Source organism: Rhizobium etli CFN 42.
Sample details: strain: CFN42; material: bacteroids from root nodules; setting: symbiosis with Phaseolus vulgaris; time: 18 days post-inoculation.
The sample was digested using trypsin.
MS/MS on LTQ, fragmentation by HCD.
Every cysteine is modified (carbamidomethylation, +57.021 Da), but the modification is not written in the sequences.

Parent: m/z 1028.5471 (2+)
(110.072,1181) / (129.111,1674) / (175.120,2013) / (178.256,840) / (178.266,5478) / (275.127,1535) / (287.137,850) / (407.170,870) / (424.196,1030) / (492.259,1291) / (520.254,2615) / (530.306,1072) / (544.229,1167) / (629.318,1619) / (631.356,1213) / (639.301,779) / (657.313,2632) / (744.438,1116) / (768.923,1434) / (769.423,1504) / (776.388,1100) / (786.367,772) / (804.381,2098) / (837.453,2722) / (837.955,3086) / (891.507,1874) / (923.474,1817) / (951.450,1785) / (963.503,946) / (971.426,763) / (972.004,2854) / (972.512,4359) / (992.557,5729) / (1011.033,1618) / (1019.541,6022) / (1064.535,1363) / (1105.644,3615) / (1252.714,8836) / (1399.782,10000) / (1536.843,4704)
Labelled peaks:
175.120 y(1)+
530.306 y(6)+
631.356 y(7)+
744.438 y(8)+
891.507 y(9)+
992.557 y(10)+
1105.644 y(11)+
1252.714 y(12)+
1399.782 y(13)+
1536.843 y(14)+
768.923 y(14)++
837.453 y(15)++
923.474 y(17)++
972.004 y(18)++
520.254 b(5)+
657.313 b(6)+
804.381 b(7)+
951.450 b(8)+
1064.535 b(9)+
639.301 b(6)-H2O+
786.367 b(7)-H2O+
492.259 a(5)+
629.318 a(6)+
776.388 a(7)+
1019.541 prec-H2O++
275.127 internal HH
407.170 internal PGDH
544.229 internal PGDHH
110.072 imm. H
769.423 y(14)++ isotope
837.955 y(15)++ isotope
972.512 y(18)++ isotope
Plausible peptides: {"LPGDHHFFITFLTGAAGVR": 0.99}
Mods: none; Formula: C97H142N26O24; Calculated monoisotopic mass: 2055.0690 Da; Matched intensity: 87%; Bond coverage: 13 of 18; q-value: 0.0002; Protein: Hypothetical conserved protein (RHE_CH02800, Q2K6G7); Location: 33-51; Protein's organism: Rhizobium etli; Neutral mass: 2055.080 Da